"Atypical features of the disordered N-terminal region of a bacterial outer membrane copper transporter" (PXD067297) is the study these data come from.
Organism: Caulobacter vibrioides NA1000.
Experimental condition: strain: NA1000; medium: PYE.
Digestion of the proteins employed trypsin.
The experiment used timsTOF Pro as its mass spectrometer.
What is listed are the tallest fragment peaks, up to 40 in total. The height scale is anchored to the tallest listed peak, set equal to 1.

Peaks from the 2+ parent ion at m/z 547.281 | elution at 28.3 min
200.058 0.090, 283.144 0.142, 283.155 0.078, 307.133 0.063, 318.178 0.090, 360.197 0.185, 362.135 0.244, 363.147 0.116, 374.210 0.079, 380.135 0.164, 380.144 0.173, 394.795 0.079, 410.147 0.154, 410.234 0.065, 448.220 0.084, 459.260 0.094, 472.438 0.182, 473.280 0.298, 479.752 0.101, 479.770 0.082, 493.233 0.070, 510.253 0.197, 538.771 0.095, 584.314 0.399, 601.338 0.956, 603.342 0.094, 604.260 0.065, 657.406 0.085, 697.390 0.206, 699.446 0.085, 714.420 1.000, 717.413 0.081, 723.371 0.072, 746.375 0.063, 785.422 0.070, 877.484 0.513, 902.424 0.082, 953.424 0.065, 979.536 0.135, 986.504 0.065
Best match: DTYLQINAR
Est. probability: 99%
Alternatives: -
Molecular formula: C47H76N14O16 | Intensity explained: 62% | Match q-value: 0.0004 | Protein: TonB-dependent receptor (CCNA_00210, A0A0H3C4Q2) | Protein positions: 758-766 | Organism: Caulobacter vibrioides | Order not shown by the fragments: D1-T2, N7-R9
Labelled peaks:
360.197 y3+
473.280 y4+
601.338 y5+
714.420 y6+
877.484 y7+
380.144 b3+
493.233 b4+
584.314 y5-NH3+
697.390 y6-NH3+
362.135 b3-H2O+
604.260 b5-NH3+
902.424 b8-NH3+
538.771 precursor-NH3++